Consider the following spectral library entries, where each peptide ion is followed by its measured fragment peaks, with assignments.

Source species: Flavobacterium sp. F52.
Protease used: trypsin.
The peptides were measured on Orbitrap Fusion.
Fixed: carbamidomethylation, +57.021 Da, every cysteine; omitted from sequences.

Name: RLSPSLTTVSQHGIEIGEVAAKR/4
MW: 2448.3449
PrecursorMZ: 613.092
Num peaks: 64
272.682 13 y5^2+
328.194 13 y6-18^2+
365.714 18 y7^2+
374.251 40 y3
378.223 13 b7^2+
419.741 20 b8-18^2+
422.261 11
445.287 88 y4
469.777 14
498.935 11 y14^3+
522.309 10
523.294 35 b5-18
527.705 11
541.308 87 b5
544.355 67 y5
562.309 13
591.782 20
604.285 16
604.319 12
604.331 14
604.582 11
608.590 30 precursor-18^4+
608.835 13 precursor-17^4+
614.830 11
615.286 14
619.329 12
626.399 31 a6
640.357 46 y12^2+
640.402 11
652.300 11
654.390 100 b6
654.851 27
682.868 28 b13^2+
695.880 19 y13-17^2+
704.385 11 y13^2+
712.405 12 y7-18
723.376 12
725.407 18
730.418 95 y7
730.882 10
737.386 18
737.396 25
737.422 17 b7-18
739.407 44 b14^2+
747.902 61 y14^2+
755.438 32 b7
765.379 12
765.394 13
786.406 14
797.438 24 y15^2+
797.941 38 y15^2+ M+1
803.927 77 b15^2+
825.426 12
838.469 14 b8-18
843.499 13 y8
847.961 29 y16^2+
848.464 38 y16^2+ M+1
856.487 25 b8
888.978 20 b17^2+
889.482 46 y17-18^2+
898.485 32 y17^2+
921.447 10
953.505 36 b18^2+
954.003 56 b18^2+ M+1
Chance of being right: 0.99

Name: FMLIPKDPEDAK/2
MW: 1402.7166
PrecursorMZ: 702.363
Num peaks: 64
211.109 2
218.152 3 y2
226.119 2
251.122 9 a2
263.105 2
279.115 21 b2
280.124 5
281.121 3
298.185 2
315.164 2 y3-18
341.181 3 PKD internal
342.129 2 DPE internal
345.197 2
359.216 3
367.235 2
392.199 44 b3
397.253 2
413.163 6 PEDA internal
450.224 12 y8^2+
451.221 2
470.262 3
475.197 2
477.287 4 a4
505.283 8 b4
507.270 3
507.754 2
508.254 4
515.740 3
523.748 2
535.265 2
543.315 2
558.292 3
559.269 32 y5
561.284 4
563.312 7 y10^2+
567.344 2
572.288 2
623.308 2
628.826 5 y11^2+
638.781 2
663.362 2
670.817 2
674.296 4 y6
681.082 2
682.302 7 PKDPED internal
694.891 2
695.342 2
695.366 4
695.377 3
715.347 2
725.379 2
753.326 2
771.341 4
772.419 2
779.401 2
802.408 2
845.456 8 b7
899.445 100 y8
899.769 2
1012.533 7 y9
1013.516 4
1013.571 2
1125.608 2 y10
1229.620 2
Chance of being right: 0.99